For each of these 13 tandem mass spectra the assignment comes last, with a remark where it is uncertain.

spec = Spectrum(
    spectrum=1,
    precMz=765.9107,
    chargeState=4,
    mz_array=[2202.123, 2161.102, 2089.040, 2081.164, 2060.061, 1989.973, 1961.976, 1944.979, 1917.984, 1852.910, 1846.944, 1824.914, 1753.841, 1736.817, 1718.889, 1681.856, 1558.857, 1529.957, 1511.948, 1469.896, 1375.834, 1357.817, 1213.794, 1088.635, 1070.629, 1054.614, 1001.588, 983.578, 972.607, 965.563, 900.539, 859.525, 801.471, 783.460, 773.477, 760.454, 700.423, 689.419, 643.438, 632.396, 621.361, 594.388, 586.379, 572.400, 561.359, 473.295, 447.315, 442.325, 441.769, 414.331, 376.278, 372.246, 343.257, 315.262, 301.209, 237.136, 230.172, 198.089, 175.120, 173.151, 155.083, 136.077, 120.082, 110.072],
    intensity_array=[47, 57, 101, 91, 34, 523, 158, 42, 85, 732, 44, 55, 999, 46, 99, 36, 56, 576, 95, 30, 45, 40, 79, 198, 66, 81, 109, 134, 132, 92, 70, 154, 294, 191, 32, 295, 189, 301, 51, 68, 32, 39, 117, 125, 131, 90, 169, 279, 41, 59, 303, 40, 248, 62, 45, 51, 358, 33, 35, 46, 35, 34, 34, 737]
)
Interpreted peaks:
- y1 +K[TMT6plex], 376.278
- y2 +A, 447.315
- y3 +N, 561.359
- y4 +A, 632.396
- y5 +G, 689.419
- y6 +A, 760.454
- y7 +V, 859.525
- y8 +L, 972.607
- y14, 1558.857
- y15 +C[Carbamidomethyl], 1718.889
- y16 +Q, 1846.944
- y17 +A, 1917.984
- y19 +AA, 2060.061
- y20 +T, 2161.102
- b1 +[TMT6plex]-A, 301.209
- b2 +A, 372.246
- b3 +T, 473.295
- b4 +L, 586.379
- b5 +N, 700.423
- b6 +T, 801.471
- b7 +V, 900.539
- b8 +T, 1001.588
- b16, 1753.841
- b17 +V, 1852.910
- b18 +H, 1989.973
- b19 +V, 2089.040
- b20 +L, 2202.123
- b6-H2O, 783.460
- b8-H2O, 983.578
- b9-H2O, 1054.614
- b16-NH3, 1736.817
- a6, 773.477
- a17, 1824.914
- a18, 1961.976
- VH internal, 237.136
- imm(H), 110.072
- whole tag, 230.172
Putative peptide: [TMT6plex]-AATLNTVTAAAQC[Carbamidomethyl]GGDVHVLVAGANAK[TMT6plex] with a sodium ion in place of a proton (+21.982 Da); the site is not settled
Confidence in the match: probable
Alternatives: none found

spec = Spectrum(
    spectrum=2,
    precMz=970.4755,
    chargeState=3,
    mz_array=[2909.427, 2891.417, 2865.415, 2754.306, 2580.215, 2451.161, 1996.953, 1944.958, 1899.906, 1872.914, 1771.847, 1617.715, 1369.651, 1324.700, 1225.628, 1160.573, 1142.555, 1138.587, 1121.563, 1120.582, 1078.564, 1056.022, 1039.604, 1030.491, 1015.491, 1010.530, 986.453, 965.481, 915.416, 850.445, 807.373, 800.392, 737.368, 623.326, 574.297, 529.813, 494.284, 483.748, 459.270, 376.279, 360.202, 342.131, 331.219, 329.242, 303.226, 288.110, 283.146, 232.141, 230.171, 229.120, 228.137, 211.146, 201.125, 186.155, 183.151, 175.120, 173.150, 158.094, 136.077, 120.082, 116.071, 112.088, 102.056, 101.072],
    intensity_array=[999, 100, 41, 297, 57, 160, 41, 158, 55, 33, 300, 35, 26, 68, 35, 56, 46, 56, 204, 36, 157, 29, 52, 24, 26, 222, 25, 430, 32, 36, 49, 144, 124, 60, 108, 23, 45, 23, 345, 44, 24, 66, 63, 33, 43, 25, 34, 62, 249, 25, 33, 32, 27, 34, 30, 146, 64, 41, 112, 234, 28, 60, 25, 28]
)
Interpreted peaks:
- y1 +R, 175.120
- y2 +G, 232.141
- y3 +Q, 360.202
- y4 +V, 459.270
- y5 +D, 574.297
- y7 +PE, 800.392
- y9 +PL, 1010.530
- y10 +Q, 1138.587
- y16, 1944.958
- y17^2 +D, 1030.491
- b1 +[TMT6plex]-T, 331.219
- b2 +Y, 494.284
- b3 +E, 623.326
- b4 +N, 737.368
- b5 +L, 850.445
- b6 +D, 965.481
- b7 +L, 1078.564
- b8 +F, 1225.628
- b9 +V, 1324.700
- b12 +FYD[Cation:Na], 1771.847
- b13 +Q, 1899.906
- b14 +P, 1996.953
- b18, 2451.161
- y1-NH3, 158.094
- y10-H2O, 1120.582
- y10-NH3, 1121.563
- a1, 303.226
- precursor, 2909.427
- PL-CO internal, 183.151
- LD-CO internal, 201.125
- PL internal, 211.146
- NL internal, 228.137
- LD internal, 229.120
- PED internal, 342.131
- imm(Q), 101.072
- imm(E), 102.056
- imm(R-NH3), 112.088
- imm(F), 120.082
- imm(Y), 136.077
- whole tag, 230.171
Putative peptide: [TMT6plex]-TYENLDLFVFYDQPLPEDVQGR with a sodium ion in place of a proton (+21.982 Da) (unlocalised)
Confidence in the match: probable
Alternatives: none found

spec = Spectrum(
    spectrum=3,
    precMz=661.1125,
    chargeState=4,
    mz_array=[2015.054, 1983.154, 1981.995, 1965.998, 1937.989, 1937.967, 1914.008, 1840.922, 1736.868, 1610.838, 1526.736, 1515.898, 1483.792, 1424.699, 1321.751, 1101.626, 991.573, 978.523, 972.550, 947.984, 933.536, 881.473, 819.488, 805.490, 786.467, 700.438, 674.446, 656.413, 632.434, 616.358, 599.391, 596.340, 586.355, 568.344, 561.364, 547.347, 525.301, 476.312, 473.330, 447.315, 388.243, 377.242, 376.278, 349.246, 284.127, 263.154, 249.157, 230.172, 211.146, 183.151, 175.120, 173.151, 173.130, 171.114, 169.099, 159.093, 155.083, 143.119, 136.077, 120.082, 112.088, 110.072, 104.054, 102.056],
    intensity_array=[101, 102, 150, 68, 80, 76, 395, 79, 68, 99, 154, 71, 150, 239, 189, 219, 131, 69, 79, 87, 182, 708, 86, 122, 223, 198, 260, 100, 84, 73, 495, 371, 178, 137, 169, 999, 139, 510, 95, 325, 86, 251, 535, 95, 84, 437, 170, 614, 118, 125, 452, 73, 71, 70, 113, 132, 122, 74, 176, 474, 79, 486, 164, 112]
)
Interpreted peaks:
- y1 +R, 175.120
- y5, 599.391
- y6 +T, 700.438
- y9 +PGH, 991.573
- y15^3, 525.301
- y19, 1981.995
- b1 +[TMT6plex]-F, 377.242
- b2 +V, 476.312
- b3 +A, 547.347
- b12, 1424.699
- y7-H2O, 819.488
- a1, 349.246
- imm(E), 102.056
- imm(H), 110.072
- imm(R-NH3), 112.088
- imm(F), 120.082
- whole tag, 230.172
Putative peptide: [TMT6plex]-FVALPGESGELGILPGHTPLITR, carrying a potassium ion in place of a proton (+37.956 Da) at an undetermined site
Confidence in the match: possible
Alternatives: none found

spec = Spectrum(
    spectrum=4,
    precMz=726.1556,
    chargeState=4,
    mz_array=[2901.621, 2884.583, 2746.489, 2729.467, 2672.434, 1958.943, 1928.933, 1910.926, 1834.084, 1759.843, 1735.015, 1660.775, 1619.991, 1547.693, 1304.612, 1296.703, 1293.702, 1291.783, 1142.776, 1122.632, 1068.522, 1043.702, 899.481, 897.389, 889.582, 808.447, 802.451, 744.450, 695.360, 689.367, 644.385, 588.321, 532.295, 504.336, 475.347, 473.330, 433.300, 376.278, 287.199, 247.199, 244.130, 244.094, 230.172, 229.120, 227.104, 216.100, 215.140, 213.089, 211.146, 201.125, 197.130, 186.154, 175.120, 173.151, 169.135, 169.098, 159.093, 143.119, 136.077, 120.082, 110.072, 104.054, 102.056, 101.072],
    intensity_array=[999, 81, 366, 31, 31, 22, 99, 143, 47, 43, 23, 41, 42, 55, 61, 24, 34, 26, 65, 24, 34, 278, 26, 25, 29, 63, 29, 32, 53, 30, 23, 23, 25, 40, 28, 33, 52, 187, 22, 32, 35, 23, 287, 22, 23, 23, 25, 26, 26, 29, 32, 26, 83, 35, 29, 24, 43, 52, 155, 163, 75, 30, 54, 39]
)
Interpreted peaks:
- y1 +K[TMT6plex], 376.278
- y5, 1043.702
- y6 +V, 1142.776
- y11, 1735.015
- y12 +V, 1834.084
- b3 +[TMT6plex]-SNT, 532.295
- b4 +Y, 695.360
- b5 +L, 808.447
- b7 +ME, 1068.522
- b9 +VD[Cation:Na], 1304.612
- b11 +NE, 1547.693
- b12 +L, 1660.775
- b13 +V, 1759.843
- precursor, 2901.621
- imm(E), 102.056
- imm(M), 104.054
- imm(Y), 136.077
- whole tag, 230.172
Putative peptide: [TMT6plex]-SNTYLMEVDNELVVPVNK[TMT6plex]K[TMT6plex] with a sodium ion in place of a proton (+21.982 Da) (unlocalised)
Confidence in the match: probable
Alternatives: none found

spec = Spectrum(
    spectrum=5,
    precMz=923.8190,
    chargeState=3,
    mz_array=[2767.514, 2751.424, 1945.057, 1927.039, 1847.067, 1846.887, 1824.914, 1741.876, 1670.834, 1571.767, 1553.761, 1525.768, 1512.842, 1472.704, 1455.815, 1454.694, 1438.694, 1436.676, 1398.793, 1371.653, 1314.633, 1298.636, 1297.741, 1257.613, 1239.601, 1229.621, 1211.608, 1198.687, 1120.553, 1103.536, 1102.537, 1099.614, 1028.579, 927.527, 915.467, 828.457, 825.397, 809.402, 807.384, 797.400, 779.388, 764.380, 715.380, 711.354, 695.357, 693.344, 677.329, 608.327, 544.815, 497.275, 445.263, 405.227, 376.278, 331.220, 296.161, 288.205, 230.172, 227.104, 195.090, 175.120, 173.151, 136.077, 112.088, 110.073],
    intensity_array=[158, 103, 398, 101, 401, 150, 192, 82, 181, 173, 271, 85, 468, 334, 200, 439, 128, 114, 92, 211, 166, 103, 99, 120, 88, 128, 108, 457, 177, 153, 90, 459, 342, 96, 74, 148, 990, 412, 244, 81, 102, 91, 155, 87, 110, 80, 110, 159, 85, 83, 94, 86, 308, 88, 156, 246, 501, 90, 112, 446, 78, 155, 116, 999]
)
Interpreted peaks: -
Putative peptide: unassigned

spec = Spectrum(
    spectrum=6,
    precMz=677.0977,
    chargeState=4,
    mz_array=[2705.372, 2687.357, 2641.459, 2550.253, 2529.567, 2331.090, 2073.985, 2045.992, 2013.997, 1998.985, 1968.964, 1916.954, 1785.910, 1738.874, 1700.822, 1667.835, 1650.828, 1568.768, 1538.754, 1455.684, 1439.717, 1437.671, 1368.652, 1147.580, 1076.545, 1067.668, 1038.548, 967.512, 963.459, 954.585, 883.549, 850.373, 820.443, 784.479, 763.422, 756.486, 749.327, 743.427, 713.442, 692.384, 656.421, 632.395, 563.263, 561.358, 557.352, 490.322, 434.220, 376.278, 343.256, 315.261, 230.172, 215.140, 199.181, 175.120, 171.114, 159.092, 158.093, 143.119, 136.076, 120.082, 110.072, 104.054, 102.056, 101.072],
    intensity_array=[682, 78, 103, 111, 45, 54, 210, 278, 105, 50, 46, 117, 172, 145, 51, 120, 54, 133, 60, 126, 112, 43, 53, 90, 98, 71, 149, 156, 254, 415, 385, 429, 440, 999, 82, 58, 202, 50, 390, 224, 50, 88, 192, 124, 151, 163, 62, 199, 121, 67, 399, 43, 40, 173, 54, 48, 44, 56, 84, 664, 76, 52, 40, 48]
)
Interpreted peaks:
- y1 +K[TMT6plex], 376.278
- y3 +AN, 561.358
- y4 +A, 632.395
- y12, 1368.652
- y13 +S, 1455.684
- y14 +I, 1568.768
- y15 +V, 1667.835
- y16 +A, 1738.874
- y19 +AGF, 2013.997
- b1 +[TMT6plex]-L, 343.256
- b2 +F, 490.322
- b4 +SD, 692.384
- b5 +A, 763.422
- b6 +G, 820.443
- b7 +F, 967.512
- b8 +A, 1038.548
- b19, 2073.985
- y13-H2O, 1437.671
- a1, 315.261
- a19, 2045.992
- precursor, 2705.372
- imm(M), 104.054
- imm(F), 120.082
- whole tag, 230.172
Putative peptide: [TMT6plex]-LFSDAGFAVISGGGPGIMEAANK[TMT6plex] and a calcium ion in place of two protons (+37.947 Da), position not fixed by the fragments
Confidence in the match: probable
Alternatives: none found

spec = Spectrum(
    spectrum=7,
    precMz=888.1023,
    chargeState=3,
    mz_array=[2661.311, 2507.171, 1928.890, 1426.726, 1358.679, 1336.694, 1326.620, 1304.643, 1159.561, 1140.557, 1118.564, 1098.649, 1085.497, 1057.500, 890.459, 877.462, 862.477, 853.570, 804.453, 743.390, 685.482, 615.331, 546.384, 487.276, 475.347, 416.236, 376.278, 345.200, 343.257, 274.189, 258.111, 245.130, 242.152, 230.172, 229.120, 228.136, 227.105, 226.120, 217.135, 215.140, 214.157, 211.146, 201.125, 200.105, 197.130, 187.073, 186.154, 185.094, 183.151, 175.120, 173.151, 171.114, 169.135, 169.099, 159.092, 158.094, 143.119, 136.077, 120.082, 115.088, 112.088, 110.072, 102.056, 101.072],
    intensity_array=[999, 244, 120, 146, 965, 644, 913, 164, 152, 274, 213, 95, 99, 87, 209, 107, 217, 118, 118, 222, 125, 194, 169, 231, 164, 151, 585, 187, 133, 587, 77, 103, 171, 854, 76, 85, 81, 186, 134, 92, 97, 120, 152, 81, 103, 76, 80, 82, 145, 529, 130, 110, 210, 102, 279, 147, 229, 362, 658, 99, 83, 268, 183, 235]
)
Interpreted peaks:
- y1 +R, 175.120
- y2 +V, 274.189
- y8, 862.477
- y12, 1336.694
- y21^2, 1159.561
- b1 +[TMT6plex]-D, 345.200
- b2 +A, 416.236
- b3 +A, 487.276
- b4 +Q, 615.331
- b5 +Q, 743.390
- b6 +F, 890.459
- b8 +ID[Cation:Na], 1140.557
- b10 +AD, 1326.620
- b16, 1928.890
- y1-NH3, 158.094
- AGL internal, 242.152
- EAG internal, 258.111
- imm(Q), 101.072
- imm(E), 102.056
- imm(R-NH3), 112.088
- imm(F), 120.082
- whole tag, 230.172
Putative peptide: [TMT6plex]-DAAQQFIDADPFTEAGLFAEVR plus a sodium ion in place of a proton (+21.982 Da), site not determined
Confidence in the match: probable
Alternatives: none found

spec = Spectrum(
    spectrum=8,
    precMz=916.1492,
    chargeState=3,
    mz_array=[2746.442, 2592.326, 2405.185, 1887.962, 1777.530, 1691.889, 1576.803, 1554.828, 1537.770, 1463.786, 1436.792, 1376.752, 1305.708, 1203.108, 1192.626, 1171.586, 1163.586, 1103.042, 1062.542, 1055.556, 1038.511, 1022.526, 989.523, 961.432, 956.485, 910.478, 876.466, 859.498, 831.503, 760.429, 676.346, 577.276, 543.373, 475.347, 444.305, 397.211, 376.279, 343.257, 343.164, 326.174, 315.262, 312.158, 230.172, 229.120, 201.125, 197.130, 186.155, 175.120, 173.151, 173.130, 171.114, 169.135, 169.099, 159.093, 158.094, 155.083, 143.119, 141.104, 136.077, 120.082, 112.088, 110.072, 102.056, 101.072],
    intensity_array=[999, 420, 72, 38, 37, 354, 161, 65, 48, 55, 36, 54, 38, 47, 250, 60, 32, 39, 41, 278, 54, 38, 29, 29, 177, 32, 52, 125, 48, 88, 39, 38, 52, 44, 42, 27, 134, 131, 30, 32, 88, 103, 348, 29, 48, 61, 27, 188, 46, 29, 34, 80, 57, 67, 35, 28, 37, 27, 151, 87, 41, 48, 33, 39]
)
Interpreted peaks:
- y1 +R, 175.120
- y8, 956.485
- y9 +V, 1055.556
- y14, 1554.828
- y17 +PVD[Cation:Na], 1887.962
- y19^2 +GV, 1022.526
- b1 +[TMT6plex]-L, 343.257
- b2 +T, 444.305
- b3 +V, 543.373
- b5 +C[Carbamidomethyl]G, 760.429
- b6 +V, 859.498
- b9 +PVD[Cation:Na], 1192.626
- b10 +L, 1305.708
- b11 +A, 1376.752
- b12 +S, 1463.786
- b14 +ID, 1691.889
- y1-NH3, 158.094
- a1, 315.262
- a6, 831.503
- precursor-NH3^3, 910.478
- precursor, 2746.442
- DVP internal, 312.158
- imm(R-NH3), 112.088
- imm(Y), 136.077
- whole tag, 230.172
Putative peptide: [TMT6plex]-LTVC[Carbamidomethyl]GVPVDLASIDVPTYIYGSR with a sodium ion in place of a proton (+21.982 Da); the site is not settled
Confidence in the match: probable
Alternatives: none found

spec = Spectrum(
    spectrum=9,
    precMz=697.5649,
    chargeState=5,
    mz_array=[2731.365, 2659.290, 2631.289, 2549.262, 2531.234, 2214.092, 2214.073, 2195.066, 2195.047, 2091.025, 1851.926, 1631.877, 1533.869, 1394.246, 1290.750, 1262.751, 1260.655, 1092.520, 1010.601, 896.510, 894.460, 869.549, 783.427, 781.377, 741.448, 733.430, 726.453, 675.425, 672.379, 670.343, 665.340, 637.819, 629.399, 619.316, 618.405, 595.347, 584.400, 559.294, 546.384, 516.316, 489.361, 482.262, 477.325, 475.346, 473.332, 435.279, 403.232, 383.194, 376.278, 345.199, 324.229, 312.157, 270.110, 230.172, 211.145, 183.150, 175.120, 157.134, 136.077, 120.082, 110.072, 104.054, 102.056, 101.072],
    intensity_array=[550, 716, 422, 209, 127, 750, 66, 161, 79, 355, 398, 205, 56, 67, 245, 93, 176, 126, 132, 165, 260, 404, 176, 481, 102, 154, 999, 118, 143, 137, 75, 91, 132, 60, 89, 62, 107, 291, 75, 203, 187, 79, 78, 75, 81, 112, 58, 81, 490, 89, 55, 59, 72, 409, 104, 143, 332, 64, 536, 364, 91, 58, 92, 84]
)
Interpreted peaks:
- y1 +R, 175.120
- y3 +VE, 403.232
- y4 +L, 516.316
- y5 +I, 629.399
- y6 +P, 726.453
- y9 +GQV, 1010.601
- b1 +[TMT6plex]-D, 345.199
- b3 +VD, 559.294
- b4 +L, 672.379
- b7 +FNK[TMT6plex], 1290.750
- b15, 2214.092
- b18 +PYG, 2531.234
- b19 +Q, 2659.290
- b12-H2O, 1851.926
- a7, 1262.751
- a19, 2631.289
- PI-CO internal, 183.150
- PI internal, 211.145
- PIL internal, 324.229
- imm(Q), 101.072
- imm(E), 102.056
- imm(M), 104.054
- imm(F), 120.082
- imm(Y), 136.077
- whole tag, 230.172
Putative peptide: [TMT6plex]-DVDLFNK[TMT6plex]PEDISVMNPYGQVPILVER with a calcium ion in place of two protons (+37.947 Da); the site is not settled
Confidence in the match: probable
Alternatives: none found

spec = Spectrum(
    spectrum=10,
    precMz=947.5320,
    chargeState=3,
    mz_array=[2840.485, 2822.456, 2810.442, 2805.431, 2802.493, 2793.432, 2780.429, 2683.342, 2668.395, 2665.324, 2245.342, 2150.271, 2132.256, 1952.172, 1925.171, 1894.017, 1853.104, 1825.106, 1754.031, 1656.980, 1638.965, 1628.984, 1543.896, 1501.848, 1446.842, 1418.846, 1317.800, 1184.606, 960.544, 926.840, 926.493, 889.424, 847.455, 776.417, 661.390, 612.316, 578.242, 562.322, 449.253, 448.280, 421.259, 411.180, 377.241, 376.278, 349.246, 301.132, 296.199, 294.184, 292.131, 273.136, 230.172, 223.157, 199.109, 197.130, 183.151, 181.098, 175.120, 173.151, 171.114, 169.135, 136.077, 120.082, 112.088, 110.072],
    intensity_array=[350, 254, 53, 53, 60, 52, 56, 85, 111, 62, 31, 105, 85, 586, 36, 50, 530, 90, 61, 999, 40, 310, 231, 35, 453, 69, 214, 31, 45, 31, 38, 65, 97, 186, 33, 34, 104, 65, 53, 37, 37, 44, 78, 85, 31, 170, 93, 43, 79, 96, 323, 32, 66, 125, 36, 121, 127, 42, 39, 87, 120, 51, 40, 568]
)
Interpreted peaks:
- y4, 578.242
- y7 +PTI, 889.424
- b1 +[TMT6plex]-F, 377.241
- b2 +A, 448.280
- b3 +N, 562.322
- b4 +V, 661.390
- b5 +D, 776.417
- b6 +A, 847.455
- b7 +I, 960.544
- b8 +K[TMT6plex], 1317.800
- b9 +E, 1446.842
- b10 +P, 1543.896
- b11 +I, 1656.980
- b12 +P, 1754.031
- b13 +V, 1853.104
- b14 +V, 1952.172
- b16 +PT, 2150.271
- b11-H2O, 1638.965
- b16-H2O, 2132.256
- b17-H2O, 2245.342
- a1, 349.246
- a9, 1418.846
- a11, 1628.984
- a13, 1825.106
- PV-CO internal, 169.135
- PT-CO internal, 171.114
- PT-H2O internal, 181.098
- PV internal, 197.130
- PT internal, 199.109
- HY-CO internal, 273.136
- YQ internal, 292.131
- PVV internal, 296.199
- HY internal, 301.132
- PTIH internal, 449.253
- PTIHY internal, 612.316
- imm(H), 110.072
- imm(F), 120.082
- imm(Y), 136.077
- whole tag, 230.172
Putative peptide: [TMT6plex]-FANVDAIK[TMT6plex]EPIPVVPTIHYQM
Confidence in the match: confident
Alternatives: none found
Modifications: a TMT 6/10/11-plex tag on the N-terminus and a TMT 6/10/11-plex tag on K8
Chemical formula: C127[13C]8H212N28[15N]2O34S

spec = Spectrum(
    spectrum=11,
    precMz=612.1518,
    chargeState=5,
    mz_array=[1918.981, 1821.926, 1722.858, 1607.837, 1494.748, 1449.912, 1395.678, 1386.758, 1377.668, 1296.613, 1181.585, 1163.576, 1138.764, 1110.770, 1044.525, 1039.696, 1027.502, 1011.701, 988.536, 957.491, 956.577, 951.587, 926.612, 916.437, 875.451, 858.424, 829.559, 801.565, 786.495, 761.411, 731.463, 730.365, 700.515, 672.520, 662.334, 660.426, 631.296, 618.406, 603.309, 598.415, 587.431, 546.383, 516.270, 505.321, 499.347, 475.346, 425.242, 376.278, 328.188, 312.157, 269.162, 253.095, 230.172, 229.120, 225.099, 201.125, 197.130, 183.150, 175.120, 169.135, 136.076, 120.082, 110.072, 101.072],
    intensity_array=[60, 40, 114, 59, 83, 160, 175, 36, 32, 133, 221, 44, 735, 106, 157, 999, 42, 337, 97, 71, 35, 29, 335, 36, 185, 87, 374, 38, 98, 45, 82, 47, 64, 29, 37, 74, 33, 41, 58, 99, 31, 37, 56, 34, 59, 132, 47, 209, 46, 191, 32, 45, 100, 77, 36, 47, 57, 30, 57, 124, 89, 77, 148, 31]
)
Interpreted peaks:
- y1 +R, 175.120
- y3 +H[Carbamidomethyl]F, 516.270
- y4 +D, 631.296
- y5 +V, 730.365
- y6 +Q, 858.424
- y7 +V, 957.491
- y8 +S, 1044.525
- y9 +H, 1181.585
- y10 +D, 1296.613
- y11 +V, 1395.678
- y12 +V, 1494.748
- y13 +L, 1607.837
- y14 +D, 1722.858
- y15 +V, 1821.926
- y16 +P, 1918.981
- b1 +[TMT6plex]-K[TMT6plex], 587.431
- b2 +I, 700.515
- b3 +E, 829.559
- b4 +P, 926.612
- b5 +L, 1039.696
- b6 +V, 1138.764
- b7^2 +P, 618.406
- b9 +VD, 1449.912
- y8-NH3, 1027.502
- y9-H2O, 1163.576
- y11-H2O, 1377.668
- a2, 672.520
- a3, 801.565
- a5, 1011.701
- a6, 1110.770
- VP-CO internal, 169.135
- VP internal, 197.130
- DL-CO internal, 201.125
- HS internal, 225.099
- DL internal, 229.120
- DH internal, 253.095
- PVD internal, 312.157
- VDL internal, 328.188
- PVDL internal, 425.242
- imm(Q), 101.072
- imm(H), 110.072
- imm(F), 120.082
- whole tag, 230.172
Putative peptide: [TMT6plex]-K[TMT6plex]IEPLVPVDLVVDHSVQVDH[Carbamidomethyl]FR
Confidence in the match: likely
Alternatives: none found

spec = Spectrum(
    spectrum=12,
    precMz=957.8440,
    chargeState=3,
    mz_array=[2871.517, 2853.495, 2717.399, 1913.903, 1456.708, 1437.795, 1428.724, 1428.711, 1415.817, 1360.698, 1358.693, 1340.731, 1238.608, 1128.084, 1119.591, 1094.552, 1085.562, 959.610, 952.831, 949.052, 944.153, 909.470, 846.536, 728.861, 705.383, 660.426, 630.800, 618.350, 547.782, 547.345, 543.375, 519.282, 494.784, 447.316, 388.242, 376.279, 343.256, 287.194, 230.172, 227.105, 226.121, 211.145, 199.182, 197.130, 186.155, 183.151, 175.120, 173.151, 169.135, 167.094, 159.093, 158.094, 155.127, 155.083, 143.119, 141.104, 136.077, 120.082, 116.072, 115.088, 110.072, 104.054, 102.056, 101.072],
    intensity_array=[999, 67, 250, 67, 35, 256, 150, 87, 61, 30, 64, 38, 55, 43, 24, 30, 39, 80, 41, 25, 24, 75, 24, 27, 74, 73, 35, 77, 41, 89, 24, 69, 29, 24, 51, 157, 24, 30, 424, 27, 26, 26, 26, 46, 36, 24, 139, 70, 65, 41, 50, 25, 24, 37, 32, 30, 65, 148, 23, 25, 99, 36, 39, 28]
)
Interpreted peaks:
- y1 +K[TMT6plex], 376.279
- y3 +GN, 547.345
- y4 +L, 660.426
- y6 +SV, 846.536
- y7 +L, 959.610
- y10 +PFD[Cation:Na], 1340.731
- y11 +P, 1437.795
- b1 +[TMT6plex]-G, 287.194
- b2 +T, 388.242
- b3 +M, 519.282
- b4 +V, 618.350
- b5 +S, 705.383
- b7 +FG, 909.470
- b9 +NA, 1094.552
- b11 +SG, 1238.608
- precursor, 2871.517
- imm(M), 104.054
- imm(F), 120.082
- whole tag, 230.172
Putative peptide: [TMT6plex]-GTMVSFGNASGPVPPFDLSVLGNK[TMT6plex] with a sodium ion in place of a proton (+21.982 Da) (unlocalised)
Confidence in the match: probable
Alternatives: none found

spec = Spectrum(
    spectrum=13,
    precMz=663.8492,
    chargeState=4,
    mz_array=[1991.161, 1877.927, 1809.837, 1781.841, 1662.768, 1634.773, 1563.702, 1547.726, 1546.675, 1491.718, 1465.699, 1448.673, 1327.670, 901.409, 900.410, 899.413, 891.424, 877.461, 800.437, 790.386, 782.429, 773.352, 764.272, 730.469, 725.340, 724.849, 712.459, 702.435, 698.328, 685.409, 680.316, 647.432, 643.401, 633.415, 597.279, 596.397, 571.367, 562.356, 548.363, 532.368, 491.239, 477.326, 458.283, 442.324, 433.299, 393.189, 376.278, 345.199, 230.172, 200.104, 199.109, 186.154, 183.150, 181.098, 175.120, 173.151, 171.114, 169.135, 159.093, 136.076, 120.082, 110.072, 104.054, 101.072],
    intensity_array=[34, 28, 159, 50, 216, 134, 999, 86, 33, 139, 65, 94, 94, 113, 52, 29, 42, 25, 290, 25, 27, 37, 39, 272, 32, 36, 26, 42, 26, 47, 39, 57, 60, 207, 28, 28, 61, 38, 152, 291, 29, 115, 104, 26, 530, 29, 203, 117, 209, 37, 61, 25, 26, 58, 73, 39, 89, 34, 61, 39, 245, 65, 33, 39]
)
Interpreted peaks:
- y1 +K[TMT6plex], 376.278
- y2 +G, 433.299
- y3 +V, 532.368
- y4 +T, 633.415
- y5 +P, 730.469
- b1 +[TMT6plex]-D, 345.199
- b2 +L, 458.283
- b3 +I, 571.367
- b4 +N, 685.409
- b10, 1448.673
- b11 +D, 1563.702
- b12 +V, 1662.768
- b13 +F, 1809.837
- y5-H2O, 712.459
- b11-NH3, 1546.675
- a12, 1634.773
- a13, 1781.841
- PT-CO internal, 171.114
- PT-H2O internal, 181.098
- PT internal, 199.109
- imm(F), 120.082
- imm(W), 159.093
- whole tag, 230.172
Putative peptide: [TMT6plex]-DLINDPVWNNDVFLPTVGK[TMT6plex] with a calcium ion in place of two protons (+37.947 Da); the site is not settled
Confidence in the match: probable
Alternatives: none found

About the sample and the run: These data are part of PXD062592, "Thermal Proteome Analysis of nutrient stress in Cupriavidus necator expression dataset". The sample was taken from Cupriavidus necator H16. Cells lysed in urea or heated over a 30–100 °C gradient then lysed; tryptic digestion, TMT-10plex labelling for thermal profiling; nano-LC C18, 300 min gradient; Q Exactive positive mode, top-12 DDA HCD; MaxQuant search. Peptides were produced with trypsin as the protease. MS used: Q Exactive. Processing: isotope clusters collapsed and converted to charge 1; other peaks left as measured.